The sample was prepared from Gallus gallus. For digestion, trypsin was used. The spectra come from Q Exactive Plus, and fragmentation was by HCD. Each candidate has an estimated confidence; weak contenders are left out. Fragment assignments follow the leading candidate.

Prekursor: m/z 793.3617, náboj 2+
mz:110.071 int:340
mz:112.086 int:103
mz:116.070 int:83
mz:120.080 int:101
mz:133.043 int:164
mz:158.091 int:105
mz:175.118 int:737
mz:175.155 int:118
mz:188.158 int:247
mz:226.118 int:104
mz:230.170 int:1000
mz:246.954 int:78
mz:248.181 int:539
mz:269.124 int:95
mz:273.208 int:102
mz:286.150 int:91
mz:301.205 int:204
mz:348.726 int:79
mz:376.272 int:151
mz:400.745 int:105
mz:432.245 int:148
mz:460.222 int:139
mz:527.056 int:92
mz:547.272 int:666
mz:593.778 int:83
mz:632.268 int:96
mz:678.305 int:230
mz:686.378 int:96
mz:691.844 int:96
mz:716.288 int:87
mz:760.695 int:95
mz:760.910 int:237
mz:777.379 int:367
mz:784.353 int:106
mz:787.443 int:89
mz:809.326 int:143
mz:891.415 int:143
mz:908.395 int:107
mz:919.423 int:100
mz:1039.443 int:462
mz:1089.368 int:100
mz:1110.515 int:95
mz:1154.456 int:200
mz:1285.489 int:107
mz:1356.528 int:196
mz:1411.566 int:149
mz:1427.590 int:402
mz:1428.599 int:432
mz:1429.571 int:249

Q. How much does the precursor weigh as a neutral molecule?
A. 1584.709 Da, calculated as (m/z − 1.00728) × 2.

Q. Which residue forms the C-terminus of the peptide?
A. Arginine, written R.

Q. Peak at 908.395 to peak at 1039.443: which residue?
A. Spacing 131.048 -> methionine (M), residue mass 131.040.

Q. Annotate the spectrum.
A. 175.12: y1 +R, 809.33: y6, 908.40: y7 +V, 1039.44: y8 +M, 1154.46: y9 +D, 1285.49: y10 +M, 301.21: b1 +(tmt)-A, 432.25: b2 +M, 547.27: b3 +D, 678.31: b4 +M, 777.38: b5 +V, 891.42: b6 +N, 1411.57: b10, 158.09: y1-NH3, 286.15: y2-NH3, 273.21: a1, 784.35: parent-H2O^2, 112.09: imm R-NH3, 133.04: imm C(cam), 230.17: tag ion

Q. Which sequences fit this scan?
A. (tmt)-AMDMVNTC(cam)MQR, near certain

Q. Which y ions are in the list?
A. y1, y6, y7, y8, y9 and y10.

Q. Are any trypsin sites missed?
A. Missed sites: 0.